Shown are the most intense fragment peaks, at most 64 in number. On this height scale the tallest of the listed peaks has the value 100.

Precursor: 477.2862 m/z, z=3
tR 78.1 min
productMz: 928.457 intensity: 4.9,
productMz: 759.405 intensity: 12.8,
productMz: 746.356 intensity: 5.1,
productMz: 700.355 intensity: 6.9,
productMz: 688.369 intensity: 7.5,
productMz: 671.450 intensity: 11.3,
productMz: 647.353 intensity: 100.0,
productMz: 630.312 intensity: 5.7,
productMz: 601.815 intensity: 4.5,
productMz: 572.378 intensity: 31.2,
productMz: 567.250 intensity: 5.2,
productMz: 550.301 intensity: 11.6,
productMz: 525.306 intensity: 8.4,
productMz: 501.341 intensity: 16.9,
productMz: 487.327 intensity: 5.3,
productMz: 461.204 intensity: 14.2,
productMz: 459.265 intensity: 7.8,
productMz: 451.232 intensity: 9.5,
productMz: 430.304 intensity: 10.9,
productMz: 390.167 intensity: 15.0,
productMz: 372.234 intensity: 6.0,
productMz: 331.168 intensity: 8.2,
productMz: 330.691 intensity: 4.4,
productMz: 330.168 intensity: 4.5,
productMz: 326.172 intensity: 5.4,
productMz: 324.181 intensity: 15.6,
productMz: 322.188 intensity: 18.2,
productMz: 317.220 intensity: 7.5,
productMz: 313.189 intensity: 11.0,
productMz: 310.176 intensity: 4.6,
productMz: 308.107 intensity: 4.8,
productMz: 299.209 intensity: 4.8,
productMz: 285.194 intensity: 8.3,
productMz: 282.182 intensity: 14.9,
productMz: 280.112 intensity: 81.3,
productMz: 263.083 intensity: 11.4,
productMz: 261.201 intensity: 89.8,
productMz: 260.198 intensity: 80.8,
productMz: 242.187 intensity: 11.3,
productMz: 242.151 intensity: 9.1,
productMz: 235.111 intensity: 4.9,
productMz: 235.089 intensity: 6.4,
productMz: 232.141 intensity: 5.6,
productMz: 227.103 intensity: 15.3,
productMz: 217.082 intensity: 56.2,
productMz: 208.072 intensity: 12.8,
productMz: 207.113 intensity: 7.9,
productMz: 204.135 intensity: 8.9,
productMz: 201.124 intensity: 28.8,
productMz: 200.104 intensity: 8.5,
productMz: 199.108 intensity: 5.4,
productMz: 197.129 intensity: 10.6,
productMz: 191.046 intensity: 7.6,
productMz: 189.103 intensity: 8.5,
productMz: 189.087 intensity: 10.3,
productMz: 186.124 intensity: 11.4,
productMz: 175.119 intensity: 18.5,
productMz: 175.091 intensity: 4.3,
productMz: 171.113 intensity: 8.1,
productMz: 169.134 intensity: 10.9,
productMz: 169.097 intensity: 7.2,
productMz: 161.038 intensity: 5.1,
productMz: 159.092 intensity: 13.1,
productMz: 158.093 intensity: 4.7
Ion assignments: 260.198 [y2 +LK], 430.304 [y4 +GL], 501.341 [y5 +A], 572.378 [y6 +A], 671.450 [y7 +V], 299.209 [b2 +LK(cam)], 525.306 [b4 +PE], 688.369 [b5 +Y], 759.405 [b6 +A], 242.187 [y2-H2O], 282.182 [b2-NH3], 200.104 [internal AAG], 242.151 [internal AVA], 313.189 [internal AVAA], 390.167 [internal PEY], 461.204 [internal PEYA]
Peptide matches:
* LK(cam)PEYAVAAGLLK (45%)
* (cam)-LKPEYAVAAGLLK (40%)
Species: Bombyx mori
Precursor neutral mass: 1428.837 Da

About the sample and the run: The sample analysed here came from Bombyx mori. Sample conditions: material: whole animal; time: pupa, day 3 post-pupation; stage: pupa. For digestion, trypsin was used. The fragmentation method was HCD, and the measurements were made on Orbitrap Exploris 480.